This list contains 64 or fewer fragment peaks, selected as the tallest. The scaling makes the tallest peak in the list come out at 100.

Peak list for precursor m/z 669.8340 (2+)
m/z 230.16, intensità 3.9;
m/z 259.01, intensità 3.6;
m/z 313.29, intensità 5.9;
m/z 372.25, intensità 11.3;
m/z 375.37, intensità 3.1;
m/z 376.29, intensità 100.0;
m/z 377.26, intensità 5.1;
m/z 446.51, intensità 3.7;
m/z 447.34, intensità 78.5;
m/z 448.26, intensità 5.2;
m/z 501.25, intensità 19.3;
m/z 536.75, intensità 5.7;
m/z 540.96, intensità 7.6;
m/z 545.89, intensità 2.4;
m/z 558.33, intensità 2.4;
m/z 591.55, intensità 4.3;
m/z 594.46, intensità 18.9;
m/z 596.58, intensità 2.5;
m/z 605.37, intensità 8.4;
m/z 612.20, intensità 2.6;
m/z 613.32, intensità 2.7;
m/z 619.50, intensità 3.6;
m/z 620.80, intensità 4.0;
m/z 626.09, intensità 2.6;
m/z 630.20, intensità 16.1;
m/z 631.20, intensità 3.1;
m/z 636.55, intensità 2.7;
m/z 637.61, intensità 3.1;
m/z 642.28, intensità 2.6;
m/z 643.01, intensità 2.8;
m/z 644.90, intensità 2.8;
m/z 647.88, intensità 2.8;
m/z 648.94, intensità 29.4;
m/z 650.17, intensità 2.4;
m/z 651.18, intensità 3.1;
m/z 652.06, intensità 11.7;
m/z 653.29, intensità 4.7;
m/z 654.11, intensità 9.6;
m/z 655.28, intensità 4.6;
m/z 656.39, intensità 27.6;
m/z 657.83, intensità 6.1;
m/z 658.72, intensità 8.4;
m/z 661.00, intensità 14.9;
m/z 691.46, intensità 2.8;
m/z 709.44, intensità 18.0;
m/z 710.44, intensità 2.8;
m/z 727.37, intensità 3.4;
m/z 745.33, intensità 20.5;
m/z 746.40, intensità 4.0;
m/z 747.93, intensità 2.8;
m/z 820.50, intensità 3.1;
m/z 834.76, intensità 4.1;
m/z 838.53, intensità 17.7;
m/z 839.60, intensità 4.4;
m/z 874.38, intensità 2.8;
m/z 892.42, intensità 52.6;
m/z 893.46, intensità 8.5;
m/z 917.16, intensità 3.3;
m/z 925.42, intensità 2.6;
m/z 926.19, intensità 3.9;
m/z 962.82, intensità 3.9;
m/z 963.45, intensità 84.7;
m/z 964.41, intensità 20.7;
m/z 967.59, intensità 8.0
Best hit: (ac)-SELEEDFAK(tmt) (very high)
Elemental formula: C56[13C]4H92N11[15N]O22
Theoretical neutral mass: 1337.6554 Da
Residues whose order the peaks leave open: E2-L3
Fragment assignments: b3 = 372.25, y1 = 376.29, y1 13C = 377.26, y2 = 447.34, y2 13C = 448.26, b4 = 501.25, y3 = 594.46, y8²⁺ = 605.37, b5-H2O = 612.20, b5 = 630.20, b5 13C = 631.20, parent-H2O²⁺ = 661.00, y4-H2O = 691.46, y4 = 709.44, y4 13C = 710.44, b6-H2O = 727.37, b6 = 745.33, b6 13C = 746.40, y5-H2O = 820.50, y5 = 838.53, y5 13C = 839.60, b7-H2O = 874.38, b7 = 892.42, b7 13C = 893.46, b8 = 963.45, b8 13C = 964.41, y6 = 967.59

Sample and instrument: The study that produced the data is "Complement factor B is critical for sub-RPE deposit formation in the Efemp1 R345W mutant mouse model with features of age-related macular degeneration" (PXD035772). Origin (species): Mus musculus. For digestion, trypsin was used. Instrument: Orbitrap Fusion Lumos (fragmentation by CID). Low-resolution MS/MS; allow 0.5 m/z on fragment masses.